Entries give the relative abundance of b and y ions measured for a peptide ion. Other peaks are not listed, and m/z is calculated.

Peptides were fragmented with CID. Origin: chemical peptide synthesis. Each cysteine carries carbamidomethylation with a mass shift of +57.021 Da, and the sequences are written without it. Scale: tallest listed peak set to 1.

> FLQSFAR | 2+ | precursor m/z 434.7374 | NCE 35
175.119	0.04 y1
240.632	0.01 y4++
246.156	0.05 y2
261.160	0.44 b2
304.661	0.14 y5++
361.203	0.05 y6++
389.218	0.18 b3
393.224	0.08 y3
476.250	0.03 b4
480.257	0.46 y4
608.315	1.00 y5
623.319	0.02 b5
694.356	0.02 b6
721.399	0.04 y6

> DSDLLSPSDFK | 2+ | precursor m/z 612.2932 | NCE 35
203.066	0.01 b2
294.181	0.02 y2
297.150	0.01 y5++
318.093	0.12 b3
397.208	0.01 y7++
409.208	0.01 y3
431.177	0.22 b4
453.750	0.01 y8++
496.240	0.01 y4
511.264	0.02 y9++
544.261	0.63 b5
554.780	0.01 y10++
593.293	0.27 y5
631.293	0.13 b6
680.325	1.00 y6
728.346	0.01 b7
793.409	0.42 y7
815.378	0.01 b8
906.493	0.05 y8
930.405	0.03 b9
1021.520	0.04 y9
1077.474	0.02 b10

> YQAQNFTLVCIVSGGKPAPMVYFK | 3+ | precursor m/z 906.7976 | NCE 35
292.129	0.13 b2
344.180	0.02 y5++
363.166	0.08 b3
457.245	0.03 y3
491.225	0.07 b4
597.821	0.07 y11++
605.268	0.06 b5
641.337	0.05 y12++
687.353	0.03 y5
690.871	0.09 y13++
747.413	0.09 y14++
752.336	0.17 b6
784.406	0.03 y6
827.428	0.19 y15++
853.384	0.19 b7
855.443	0.06 y7
876.962	0.33 y16++
932.475	0.04 b17++
952.496	0.13 y8
967.993	0.02 b18++
1057.562	0.55 y19++
1080.591	0.01 y9
1082.040	0.03 b20++
1114.584	1.00 y20++
1137.613	0.04 y10
1194.634	0.02 y11
1213.106	0.09 b22++
1281.666	0.06 y12
1286.640	0.05 b23++
1380.734	0.03 y13
1638.794	0.01 b15

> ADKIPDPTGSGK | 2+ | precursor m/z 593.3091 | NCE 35
187.071	0.01 b2
204.134	0.01 y2
291.166	0.01 y3
315.166	0.09 b3
331.161	0.01 y7++
348.188	0.01 y4
369.195	0.01 b7++
379.688	0.01 y8++
428.250	0.53 b4
436.230	0.01 y9++
449.235	0.01 y5
491.746	0.01 b10++
500.277	0.14 y10++
520.256	0.01 b11++
525.303	0.01 b5
546.288	0.26 y6
557.791	0.01 y11++
640.330	0.15 b6
661.315	0.01 y7
758.368	1.00 y8
838.430	0.01 b8
871.452	0.13 y9
895.452	0.01 b9
982.484	0.01 b10
999.547	0.01 y10
1039.505	0.01 b11